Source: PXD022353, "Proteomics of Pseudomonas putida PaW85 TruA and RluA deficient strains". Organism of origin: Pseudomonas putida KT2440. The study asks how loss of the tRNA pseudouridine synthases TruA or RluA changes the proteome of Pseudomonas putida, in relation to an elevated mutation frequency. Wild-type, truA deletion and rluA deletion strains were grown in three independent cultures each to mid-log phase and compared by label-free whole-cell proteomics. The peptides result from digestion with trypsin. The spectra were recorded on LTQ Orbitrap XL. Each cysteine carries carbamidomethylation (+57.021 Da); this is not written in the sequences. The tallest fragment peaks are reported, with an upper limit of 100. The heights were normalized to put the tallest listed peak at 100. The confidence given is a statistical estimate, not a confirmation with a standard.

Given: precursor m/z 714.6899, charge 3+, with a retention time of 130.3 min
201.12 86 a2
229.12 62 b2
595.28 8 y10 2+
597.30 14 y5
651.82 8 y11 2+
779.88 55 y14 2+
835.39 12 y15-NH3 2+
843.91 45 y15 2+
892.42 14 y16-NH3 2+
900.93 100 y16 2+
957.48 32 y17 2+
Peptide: DLLNQQGALTYRGDSYTAR - 90%
Elemental formula: C91H144N28O32
Calculated monoisotopic mass: 2141.0501 Da
Error: -1.1 ppm
Bonds covered: 7 of 18
Protein: LPS-assembly protein LptD (lptD, A0A140FVZ0)
Position in protein: 441-459
Taxon: Pseudomonas putida
Observed mass: 2141.048 Da
Order taken from the database: D1-L2, Q6-A8, T10-D14, S15-R19